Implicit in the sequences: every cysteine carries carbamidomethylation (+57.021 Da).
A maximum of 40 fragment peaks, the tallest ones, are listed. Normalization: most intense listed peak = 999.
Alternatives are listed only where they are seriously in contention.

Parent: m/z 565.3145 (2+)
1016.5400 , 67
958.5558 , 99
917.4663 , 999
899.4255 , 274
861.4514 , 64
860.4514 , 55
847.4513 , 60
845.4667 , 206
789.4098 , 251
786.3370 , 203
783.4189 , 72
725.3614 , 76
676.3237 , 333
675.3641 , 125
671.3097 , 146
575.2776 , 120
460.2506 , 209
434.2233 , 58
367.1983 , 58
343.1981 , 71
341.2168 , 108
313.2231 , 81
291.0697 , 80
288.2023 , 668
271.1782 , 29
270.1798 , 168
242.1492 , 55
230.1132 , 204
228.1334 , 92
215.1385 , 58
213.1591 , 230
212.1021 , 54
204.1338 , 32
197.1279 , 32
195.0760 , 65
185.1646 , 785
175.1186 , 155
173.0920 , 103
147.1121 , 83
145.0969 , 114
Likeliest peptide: LVGALTDGDIR
Probability correct: 0.99
Next best: nothing close
Mods: none
Formula: C48H84N14O17
Theoretical neutral mass: 1128.6139 Da
Error: +0.5 ppm
Intensity explained: 68%
Cleavages seen: 9 of 10
Organism: Bdellovibrio bacteriovorus
Observed mass: 1128.614 Da
What each peak is:
175.1186: y1
288.2023: y2
460.2506: y4
575.2776: y5
676.3237: y6
789.4098: y7
860.4514: y8
917.4663: y9
1016.5400: y10
213.1591: b2
270.1798: b3
341.2168: b4
271.1782: y2-NH3
185.1646: a2
313.2231: a4
197.1279: int(LT-H2O)
215.1385: int(LT)
228.1334: int(VGA)
242.1492: int(GAL)
343.1981: int(GALT)

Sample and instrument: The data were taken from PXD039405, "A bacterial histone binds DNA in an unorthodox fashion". Enzyme: trypsin. The method of fragmentation was HCD.